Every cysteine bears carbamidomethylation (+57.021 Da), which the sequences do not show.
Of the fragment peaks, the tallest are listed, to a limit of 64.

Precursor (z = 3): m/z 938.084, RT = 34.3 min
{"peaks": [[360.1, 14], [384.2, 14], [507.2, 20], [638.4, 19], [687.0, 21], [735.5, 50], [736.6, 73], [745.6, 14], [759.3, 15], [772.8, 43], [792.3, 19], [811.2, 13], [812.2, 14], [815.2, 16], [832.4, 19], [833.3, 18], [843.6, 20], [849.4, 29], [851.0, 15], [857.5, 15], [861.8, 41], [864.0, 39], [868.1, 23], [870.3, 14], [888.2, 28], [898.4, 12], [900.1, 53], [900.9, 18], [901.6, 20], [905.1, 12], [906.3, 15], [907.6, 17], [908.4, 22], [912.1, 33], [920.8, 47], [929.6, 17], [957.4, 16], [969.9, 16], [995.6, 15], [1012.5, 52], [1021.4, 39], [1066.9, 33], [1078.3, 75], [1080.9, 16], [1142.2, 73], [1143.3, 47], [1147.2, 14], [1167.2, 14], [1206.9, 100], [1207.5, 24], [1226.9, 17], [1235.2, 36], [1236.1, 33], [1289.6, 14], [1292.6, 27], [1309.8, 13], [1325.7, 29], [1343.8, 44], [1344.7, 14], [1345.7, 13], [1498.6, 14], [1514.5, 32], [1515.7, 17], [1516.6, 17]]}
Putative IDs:
#1 DDLGEEIEITDIPDDMKEEAESYR - 0.90
Elemental formula: C117H182N28O50S
Backbone bonds with an ion: 10 of 23
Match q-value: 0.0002
Explained peaks: 638.4 y_16+++ | 687.0 y_11++ | 735.5 y_12++ | 792.3 y_13++ | 849.4 y_14++ | 861.8 y_22+++ | 900.1 y_15++ or y_23+++ | 901.6 b_8+ or b_16++ | 1021.4 y_17++ | 1142.2 y_19++ | 1206.9 y_20++ | 1235.2 y_21++ | 1343.8 b_12+ | 1344.7 b_12+ M+1

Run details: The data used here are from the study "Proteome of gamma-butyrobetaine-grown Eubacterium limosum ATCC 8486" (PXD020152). The sample comes from Eubacterium limosum. Conditions of this sample: strain: ATCC 8486; genome: CP019962.1; material: cells; treatment: gamma-butyrobetaine as growth substrate; dose: 50 mM; medium: defined anaerobic low salt medium. Protein cleavage by trypsin. Instrument of acquisition: Orbitrap Fusion. Fragment m/z values are accurate only to about 0.5.